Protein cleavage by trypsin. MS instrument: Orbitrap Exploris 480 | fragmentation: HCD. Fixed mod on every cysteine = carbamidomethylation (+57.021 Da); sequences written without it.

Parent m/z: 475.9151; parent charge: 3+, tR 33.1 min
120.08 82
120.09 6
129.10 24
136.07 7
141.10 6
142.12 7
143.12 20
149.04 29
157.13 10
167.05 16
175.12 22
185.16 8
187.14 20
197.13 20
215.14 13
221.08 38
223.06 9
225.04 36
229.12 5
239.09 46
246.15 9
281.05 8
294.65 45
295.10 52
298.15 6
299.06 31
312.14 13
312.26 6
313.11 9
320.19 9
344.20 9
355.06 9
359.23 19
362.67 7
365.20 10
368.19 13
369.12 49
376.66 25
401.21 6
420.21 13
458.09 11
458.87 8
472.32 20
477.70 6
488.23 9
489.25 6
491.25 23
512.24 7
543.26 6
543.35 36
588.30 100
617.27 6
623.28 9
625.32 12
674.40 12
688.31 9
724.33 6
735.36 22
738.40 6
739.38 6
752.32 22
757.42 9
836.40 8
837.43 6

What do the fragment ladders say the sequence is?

The precursor sits at m/z 475.9151 with charge 3+, so the neutral mass is 1424.723 Da.

y series, read from the C-terminus, beginning at water plus a proton (19.018):
y1 175.12: +156.10 = R
y2 246.15: +71.03 = A
y3 359.23: +113.08 = L/I
y4 472.32: +113.09 = L/I
y5 543.35: +71.03 = A
y6 674.40: +131.05 = M
Remainder from the last y ion to MH+: 751.33 = residues left unassigned

b series, N-terminal end first, starting from the mass of a proton (1.007):
b? 365.20: +364.19 = residues left unassigned
b? 623.28: +258.08 = perhaps E + E
b? 752.32: +129.04 = E

Result: (364.19 Da)(258.08 Da)EMALLAR, incomplete where a mass is shown. L = Leu or Ile.

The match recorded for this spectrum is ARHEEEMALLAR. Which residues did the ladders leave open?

- ARH: calculated 364.197, observed 364.19
- EE: calculated 258.085, observed 258.08
The whole peptide comes to 1424.719 Da, against 1424.723 measured.

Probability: 99%
Interpreted peaks:
- 175.12: y1
- 229.12: y2-NH3
- 246.15: y2
- 312.14: b5++
- 359.23: y3
- 365.20: b3
- 376.66: b6++
- 472.32: y4
- 477.70: b8++
- 543.35: y5
- 623.28: b5
- 674.40: y6
- 724.33: a6
- 752.32: b6